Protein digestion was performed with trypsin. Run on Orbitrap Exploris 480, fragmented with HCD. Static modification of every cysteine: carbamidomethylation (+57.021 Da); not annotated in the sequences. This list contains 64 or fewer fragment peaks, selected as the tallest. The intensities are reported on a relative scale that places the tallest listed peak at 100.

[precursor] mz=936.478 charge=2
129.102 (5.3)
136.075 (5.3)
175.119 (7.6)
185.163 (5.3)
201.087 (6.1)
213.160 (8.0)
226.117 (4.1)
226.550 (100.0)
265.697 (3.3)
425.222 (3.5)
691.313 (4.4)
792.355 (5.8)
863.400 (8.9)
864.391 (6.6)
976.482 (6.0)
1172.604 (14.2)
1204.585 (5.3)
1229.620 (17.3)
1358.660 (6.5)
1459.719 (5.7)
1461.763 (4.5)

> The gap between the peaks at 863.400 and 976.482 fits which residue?
The separation is 113.082, consistent with leucine or isoleucine (L/I) at residue mass 113.084.

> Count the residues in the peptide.
Peptide length = 17 residues.

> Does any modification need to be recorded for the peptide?
No reportable modification.

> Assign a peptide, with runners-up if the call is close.
  VLAETEGPVIATSDWQR, 99%

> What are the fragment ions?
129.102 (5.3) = n/a
136.075 (5.3) = n/a
175.119 (7.6) = y1
185.163 (5.3) = a2
201.087 (6.1) = n/a
213.160 (8.0) = b2
226.117 (4.1) = n/a
226.550 (100.0) = n/a
265.697 (3.3) = n/a
425.222 (3.5) = n/a
691.313 (4.4) = y5
792.355 (5.8) = y6
863.400 (8.9) = y7
864.391 (6.6) = n/a
976.482 (6.0) = y8
1172.604 (14.2) = y10
1204.585 (5.3) = n/a
1229.620 (17.3) = y11
1358.660 (6.5) = y12
1459.719 (5.7) = y13
1461.763 (4.5) = n/a

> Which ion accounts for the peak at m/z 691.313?
The ion y5 accounts for m/z 691.313: the last 5 residues (SDWQR), charge 1+.

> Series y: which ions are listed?
y1, y5, y6, y7, y8, y10, y11, y12 and y13.